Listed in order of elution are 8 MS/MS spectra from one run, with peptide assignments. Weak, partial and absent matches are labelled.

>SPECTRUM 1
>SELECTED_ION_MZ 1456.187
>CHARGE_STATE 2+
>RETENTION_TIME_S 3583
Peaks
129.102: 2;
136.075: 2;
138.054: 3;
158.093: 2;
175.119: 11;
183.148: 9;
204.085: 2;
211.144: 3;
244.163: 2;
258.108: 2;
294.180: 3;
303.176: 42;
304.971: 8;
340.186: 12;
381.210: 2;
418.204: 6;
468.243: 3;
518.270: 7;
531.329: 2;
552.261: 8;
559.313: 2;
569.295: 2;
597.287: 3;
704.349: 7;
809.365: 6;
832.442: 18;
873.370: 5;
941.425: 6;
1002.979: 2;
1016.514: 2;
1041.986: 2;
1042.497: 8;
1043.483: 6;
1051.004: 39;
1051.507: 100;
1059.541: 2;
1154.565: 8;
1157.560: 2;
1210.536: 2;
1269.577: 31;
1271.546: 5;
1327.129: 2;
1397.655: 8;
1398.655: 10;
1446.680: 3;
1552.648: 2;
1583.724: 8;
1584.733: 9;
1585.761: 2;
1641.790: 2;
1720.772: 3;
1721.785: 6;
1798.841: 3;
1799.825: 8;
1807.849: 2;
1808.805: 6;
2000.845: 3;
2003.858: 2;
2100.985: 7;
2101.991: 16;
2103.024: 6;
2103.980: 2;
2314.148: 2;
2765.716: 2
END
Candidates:
1) EGAPIEPDPPVSHWKPEAVYYEDGAR with an M+2 precursor, probability 0.99
Modified residues: none | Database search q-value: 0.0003 | Residues the ladder does not order: E1-A3, P4-I5, P7-D8, P9-V11, S12-H13, P16-E17, A18-V19, Y20-E22, G24-A25
Identified fragments: 1051.507 (y18^2 isotope), 303.176 (y3), 1051.004 (y18^2), 1269.577 (y11), 2101.991 (y18 isotope), 340.186 (int(PIE)), 175.119 (y1), 1398.655 (y12 isotope), 1584.733 (y13 isotope), 1397.655 (y12), 1583.724 (y13), 1042.497 (y18-NH3^2), 552.261 (int(PIEPD)), 2100.985 (y18), 518.270 (int(PPVSH)), 704.349 (int(PPVSHW)), 809.365 (b8), 418.204 (y4), 1043.483 (y9), 873.370 (y7), 294.180 (int(PPV)), 597.287 (b6), 1446.680 (precursor-NH3^2), 468.243 (b5), 569.295 (a6), 1807.849 (y15), 381.210 (int(PPVS)), 1041.986 (y18-H2O^2), 158.093 (y1-NH3), 258.108 (b3), 136.075 (Y immonium)

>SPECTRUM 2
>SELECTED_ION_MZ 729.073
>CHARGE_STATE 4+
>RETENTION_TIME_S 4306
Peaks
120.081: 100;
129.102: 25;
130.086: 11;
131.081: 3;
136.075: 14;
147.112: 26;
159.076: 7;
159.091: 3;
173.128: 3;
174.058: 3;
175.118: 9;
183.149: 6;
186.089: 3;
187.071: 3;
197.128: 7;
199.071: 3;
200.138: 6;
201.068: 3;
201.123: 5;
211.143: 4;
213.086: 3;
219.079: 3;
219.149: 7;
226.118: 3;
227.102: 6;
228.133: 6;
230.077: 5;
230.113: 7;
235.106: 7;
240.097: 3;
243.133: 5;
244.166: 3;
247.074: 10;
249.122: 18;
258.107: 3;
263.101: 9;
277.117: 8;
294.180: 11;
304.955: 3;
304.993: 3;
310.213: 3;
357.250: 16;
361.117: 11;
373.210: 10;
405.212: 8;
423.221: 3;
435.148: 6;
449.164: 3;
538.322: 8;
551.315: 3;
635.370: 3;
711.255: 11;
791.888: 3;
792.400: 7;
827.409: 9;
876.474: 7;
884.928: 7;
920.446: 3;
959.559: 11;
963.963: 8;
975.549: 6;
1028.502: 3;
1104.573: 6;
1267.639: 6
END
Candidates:
1) FEGDFDFESAN(+0.98)AQFNREELDKEFK, probability 0.98
Modified residues: deamidation on N11 | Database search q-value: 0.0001 | Residues the ladder does not order: F1-E2, G3-D4, F5-D6, F7-E8, Q13-D20
Identified fragments: 120.081 (F immonium), 147.112 (y1), 129.102 (y1-H2O), 249.122 (a2), 711.255 (b6), 130.086 (y1-NH3), 294.180 (y2), 263.101 (int(DF)), 827.409 (y13^2), 277.117 (b2), 963.963 (y16^2), 405.212 (y3-H2O), 884.928 (y14^2), 235.106 (int(DF-CO)), 159.076 (int(SA)), 435.148 (int(GDFD)), 243.133 (int(EL)), 131.081 (int(SA-CO)), 551.315 (y4), 258.107 (int(AN(+0.98)A)), 187.071 (int(EG)), 920.446 (y15^2), 449.164 (b4), 423.221 (y3), 791.888 (y12^2)

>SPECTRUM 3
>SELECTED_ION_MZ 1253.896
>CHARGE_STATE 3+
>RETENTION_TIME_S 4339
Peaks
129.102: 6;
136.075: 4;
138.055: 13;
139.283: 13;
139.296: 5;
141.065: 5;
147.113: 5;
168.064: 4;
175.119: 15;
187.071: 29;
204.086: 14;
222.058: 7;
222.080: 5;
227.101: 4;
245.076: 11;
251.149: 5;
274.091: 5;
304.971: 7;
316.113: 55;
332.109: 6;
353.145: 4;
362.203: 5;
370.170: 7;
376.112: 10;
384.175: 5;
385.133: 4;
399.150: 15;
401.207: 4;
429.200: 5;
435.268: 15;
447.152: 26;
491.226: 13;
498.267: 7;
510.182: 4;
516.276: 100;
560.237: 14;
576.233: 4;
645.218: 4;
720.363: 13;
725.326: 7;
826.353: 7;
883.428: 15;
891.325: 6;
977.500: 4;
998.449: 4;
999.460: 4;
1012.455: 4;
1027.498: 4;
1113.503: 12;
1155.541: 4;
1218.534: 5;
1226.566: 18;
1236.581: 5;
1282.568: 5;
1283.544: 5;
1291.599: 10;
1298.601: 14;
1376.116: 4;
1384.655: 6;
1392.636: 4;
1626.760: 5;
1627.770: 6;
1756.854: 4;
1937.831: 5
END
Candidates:
1) ADEMLSEDVSVEPEGDQGLESLQGKDDYGFPGSQK with an M+3 precursor, probability 0.90
Modified residues: none | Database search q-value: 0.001 | Residues the ladder does not order: A1-D2, S6-D8, V9-E12, P13-D16, Q17-E20, S21-Q23, G24-D26, G29-F30, P31-G32, S33-Q34
Identified fragments: 516.276 (y5), 316.113 (b3), 187.071 (b2), 447.152 (b4), 1226.566 (y23^2), 883.428 (y8), 399.150 (int(PEGD)), 560.237 (b5), 1298.601 (y12), 720.363 (y7), 245.076 (int(DE)), 498.267 (y5-H2O), 370.170 (int(PGSQ)), 1627.770 (y15 isotope), 332.109 (int(SED)), 129.102 (y1-H2O), 891.325 (b8), 1626.760 (y15), 1282.568 (y24-NH3^2), 147.113 (y1), 362.203 (y3), 999.460 (y9 isotope), 401.207 (y4-H2O), 227.101 (int(EP)), 998.449 (y9), 136.075 (Y immonium), 1027.498 (y19^2)

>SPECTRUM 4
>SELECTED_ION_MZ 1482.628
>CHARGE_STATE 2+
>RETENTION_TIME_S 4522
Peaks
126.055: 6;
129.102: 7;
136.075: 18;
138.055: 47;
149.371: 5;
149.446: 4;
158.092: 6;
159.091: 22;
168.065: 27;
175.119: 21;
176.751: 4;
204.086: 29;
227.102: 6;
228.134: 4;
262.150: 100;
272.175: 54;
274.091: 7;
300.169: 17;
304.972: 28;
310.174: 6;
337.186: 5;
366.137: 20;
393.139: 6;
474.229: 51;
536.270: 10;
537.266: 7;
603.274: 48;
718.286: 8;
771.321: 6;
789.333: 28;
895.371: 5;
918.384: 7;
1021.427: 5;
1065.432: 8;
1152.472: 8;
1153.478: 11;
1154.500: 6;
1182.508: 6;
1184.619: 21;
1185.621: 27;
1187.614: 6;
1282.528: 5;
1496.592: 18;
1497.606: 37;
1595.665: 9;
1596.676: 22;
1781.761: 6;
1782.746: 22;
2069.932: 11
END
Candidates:
1) WIYNDSDGGTAWVSQESFEADEPDSR with an M+3 precursor, probability 0.85
2) something else, probability 0.15
Modified residues: none | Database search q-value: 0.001 | Residues the ladder does not order: W1-I2, Y3-A11, S14-E16, A20-D21, P23-D24
Identified fragments: 262.150 (y2), 272.175 (a2), 474.229 (y4), 603.274 (y5), 1497.606 (y13 isotope), 789.333 (y7), 1596.676 (y14 isotope), 159.091 (W immonium), 175.119 (y1), 1496.592 (y13), 136.075 (Y immonium), 300.169 (b2), 1153.478 (y10 isotope), 1595.665 (y14), 1065.432 (y9), 1152.472 (y10), 918.384 (y8), 1781.761 (y15), 393.139 (int(YND)), 227.102 (int(EP)), 771.321 (y7-H2O), 158.092 (y1-NH3)

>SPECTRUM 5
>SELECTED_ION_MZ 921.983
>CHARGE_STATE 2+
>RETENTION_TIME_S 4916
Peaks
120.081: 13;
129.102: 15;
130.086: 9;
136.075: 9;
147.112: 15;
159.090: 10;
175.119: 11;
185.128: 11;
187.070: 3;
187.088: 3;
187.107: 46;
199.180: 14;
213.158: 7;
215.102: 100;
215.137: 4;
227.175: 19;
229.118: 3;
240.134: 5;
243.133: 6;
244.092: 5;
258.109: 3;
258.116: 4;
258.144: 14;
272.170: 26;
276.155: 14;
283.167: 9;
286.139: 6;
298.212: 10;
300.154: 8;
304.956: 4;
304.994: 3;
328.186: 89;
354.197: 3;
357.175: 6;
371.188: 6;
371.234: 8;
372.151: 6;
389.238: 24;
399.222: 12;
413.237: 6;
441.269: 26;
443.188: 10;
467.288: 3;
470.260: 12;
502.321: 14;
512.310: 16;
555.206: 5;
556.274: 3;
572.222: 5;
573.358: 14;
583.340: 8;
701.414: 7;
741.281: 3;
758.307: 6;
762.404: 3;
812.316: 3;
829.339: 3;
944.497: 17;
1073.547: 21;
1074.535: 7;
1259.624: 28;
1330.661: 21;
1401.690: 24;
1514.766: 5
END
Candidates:
1) DVLLAAWENEQAIIEK with an M+1 precursor, probability 0.99
Modified residues: none | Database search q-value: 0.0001 | Residues the ladder does not order: D1-V2, N9-E10
Identified fragments: 215.102 (b2), 328.186 (b3), 187.107 (a2), 1259.624 (y10), 441.269 (b4), 389.238 (y3), 1401.690 (y12), 1330.661 (y11), 1073.547 (y9), 227.175 (int(LL)), 944.497 (y8), 512.310 (b5), 147.112 (y1), 129.102 (y1-H2O), 573.358 (y5), 199.180 (int(LL-CO)), 502.321 (y4), 258.144 (y2-H2O), 276.155 (y2), 185.128 (int(LA)), 298.212 (int(LLA)), 159.090 (W immonium), 443.188 (int(NEQA)), 130.086 (y1-NH3), 583.340 (b6), 213.158 (int(VL)), 701.414 (y6), 372.151 (int(NEQ)), 243.133 (int(IE)), 244.092 (int(EN)), 1514.766 (y13), 215.137 (int(IE-CO)), 258.109 (int(EQ))

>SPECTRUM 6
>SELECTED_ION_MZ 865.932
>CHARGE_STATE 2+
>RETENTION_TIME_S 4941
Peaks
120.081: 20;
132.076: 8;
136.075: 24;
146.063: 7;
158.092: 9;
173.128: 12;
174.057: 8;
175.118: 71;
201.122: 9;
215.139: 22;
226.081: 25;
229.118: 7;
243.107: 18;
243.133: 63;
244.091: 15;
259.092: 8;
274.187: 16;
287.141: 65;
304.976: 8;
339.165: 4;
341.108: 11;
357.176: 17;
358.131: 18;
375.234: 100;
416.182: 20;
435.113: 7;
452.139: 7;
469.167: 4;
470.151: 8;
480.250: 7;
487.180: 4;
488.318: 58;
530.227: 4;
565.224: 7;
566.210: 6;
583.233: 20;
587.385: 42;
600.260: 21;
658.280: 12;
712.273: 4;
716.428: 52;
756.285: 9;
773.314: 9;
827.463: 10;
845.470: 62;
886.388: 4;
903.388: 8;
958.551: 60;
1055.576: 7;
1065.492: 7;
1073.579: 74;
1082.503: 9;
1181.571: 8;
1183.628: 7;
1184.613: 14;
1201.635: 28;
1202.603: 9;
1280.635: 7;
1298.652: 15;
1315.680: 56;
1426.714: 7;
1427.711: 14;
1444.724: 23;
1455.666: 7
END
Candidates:
1) (+26.02)-M(+15.99)LENQDLEEVITVR, probability 0.80
2) something else, probability 0.20
Identified fragments: 375.234 (y3), 1073.579 (y9), 175.118 (y1), 287.141 (b2), 243.133 (int(LE)), 845.470 (y7), 958.551 (y8), 488.318 (y4), 1315.680 (y11), 716.428 (y6), 587.385 (y5), 1201.635 (y10), 226.081 (int(EN-H2O)), 1444.724 (y12), 215.139 (int(IT)), 416.182 (b3), 243.107 (int(NQ)), 357.176 (int(LEN)), 274.187 (y2), 244.091 (int(EN)), 1298.652 (y11-NH3), 1184.613 (y10-NH3), 658.280 (b5), 173.128 (int(TV-CO)), 827.463 (y7-H2O), 201.122 (int(TV)), 773.314 (b6), 756.285 (b6-NH3), 158.092 (y1-NH3), 259.092 (int(EE)), 174.057 (b1), 229.118 (int(DL)), 146.063 (a1), 1183.628 (y10-H2O), 1426.714 (y12-H2O), 1055.576 (y9-H2O), 886.388 (b7), 487.180 (int(ENQD)), 339.165 (int(LEN-H2O)), 530.227 (b4)

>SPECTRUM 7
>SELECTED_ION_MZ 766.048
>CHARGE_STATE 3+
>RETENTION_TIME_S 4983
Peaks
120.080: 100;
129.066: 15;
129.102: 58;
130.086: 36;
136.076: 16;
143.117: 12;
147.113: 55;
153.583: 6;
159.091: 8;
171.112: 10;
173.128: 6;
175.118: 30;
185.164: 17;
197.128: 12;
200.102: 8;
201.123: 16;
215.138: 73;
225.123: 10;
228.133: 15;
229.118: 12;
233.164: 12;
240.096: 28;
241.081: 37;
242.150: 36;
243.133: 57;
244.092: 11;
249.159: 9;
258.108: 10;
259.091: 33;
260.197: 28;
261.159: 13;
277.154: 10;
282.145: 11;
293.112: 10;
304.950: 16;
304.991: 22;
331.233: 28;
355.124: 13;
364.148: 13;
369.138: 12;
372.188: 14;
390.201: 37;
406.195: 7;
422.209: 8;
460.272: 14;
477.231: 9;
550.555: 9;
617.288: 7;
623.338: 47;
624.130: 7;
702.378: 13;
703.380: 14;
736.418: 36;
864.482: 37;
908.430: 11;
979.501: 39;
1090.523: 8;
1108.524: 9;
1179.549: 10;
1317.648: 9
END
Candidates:
1) ELFLQAVEEEQN(+0.98)GALYEAIK with an M+1 precursor, probability 0.90
Modified residues: deamidation on N12 | Residues the ladder does not order: E1-L2, L4-A6, V7-Q11, G13-A14
Identified fragments: 120.080 (F immonium), 215.138 (a2), 129.102 (y1-H2O), 243.133 (b2), 147.113 (y1), 623.338 (y5), 979.501 (y9), 864.482 (y8), 390.201 (b3), 241.081 (int(EE-H2O)), 130.086 (y1-NH3), 736.418 (y6), 242.150 (int(LQ)), 259.091 (int(EE)), 260.197 (y2), 331.233 (y3), 240.096 (int(EQ-H2O)), 201.123 (int(VE-CO)), 136.076 (Y immonium), 129.066 (int(GA)), 460.272 (y4), 372.188 (b3-H2O), 703.380 (b6 isotope), 702.378 (b6), 364.148 (int(YEA)), 261.159 (int(LF)), 229.118 (int(VE)), 143.117 (int(AV-CO)), 233.164 (int(LF-CO)), 244.092 (int(QN(+0.98))), 258.108 (int(EQ)), 277.154 (int(LY)), 293.112 (int(YE)), 171.112 (int(AV)), 225.123 (b2-H2O), 249.159 (int(LY-CO)), 477.231 (int(ALYE)), 1090.523 (y10-NH3), 200.102 (int(QA)), 406.195 (int(LYE))

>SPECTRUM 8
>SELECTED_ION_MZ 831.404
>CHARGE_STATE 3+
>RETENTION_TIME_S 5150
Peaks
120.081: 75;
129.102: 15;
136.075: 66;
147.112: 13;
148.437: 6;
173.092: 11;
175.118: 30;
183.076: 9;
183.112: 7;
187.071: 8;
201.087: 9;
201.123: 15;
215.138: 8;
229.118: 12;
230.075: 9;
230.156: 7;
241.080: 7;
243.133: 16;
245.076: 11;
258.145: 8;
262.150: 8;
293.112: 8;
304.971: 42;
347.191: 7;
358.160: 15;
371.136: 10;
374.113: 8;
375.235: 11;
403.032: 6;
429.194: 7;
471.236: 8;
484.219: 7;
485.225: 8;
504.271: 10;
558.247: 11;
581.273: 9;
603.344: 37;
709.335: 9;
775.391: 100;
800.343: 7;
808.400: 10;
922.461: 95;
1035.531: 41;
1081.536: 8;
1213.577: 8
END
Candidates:
1) LEDLEAELADEEVLFGDVELSR with an M+1 precursor, probability 0.99
Modified residues: none | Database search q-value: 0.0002 | Residues the ladder does not order: L1-E2, L4-L14, G16-D17
Identified fragments: 775.391 (y7), 922.461 (y8), 120.081 (F immonium), 603.344 (y5), 175.118 (y1), 243.133 (b2), 358.160 (b3), 201.123 (int(LS)), 229.118 (int(DL)), 173.092 (int(EA-CO)), 375.235 (y3), 245.076 (int(ED)), 504.271 (y4), 201.087 (int(EA)), 183.076 (int(EA-H2O)), 262.150 (y2), 187.071 (int(AD)), 215.138 (a2), 429.194 (int(DLEA)), 183.112 (int(LS-H2O))

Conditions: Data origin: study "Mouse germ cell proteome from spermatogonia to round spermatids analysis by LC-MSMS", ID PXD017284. The origin of the sample is Mus musculus. Sample conditions: material: male germ cells; fraction: fraction 1. The peptides result from digestion with trypsin. MS instrument: Q Exactive HF | fragmentation: HCD.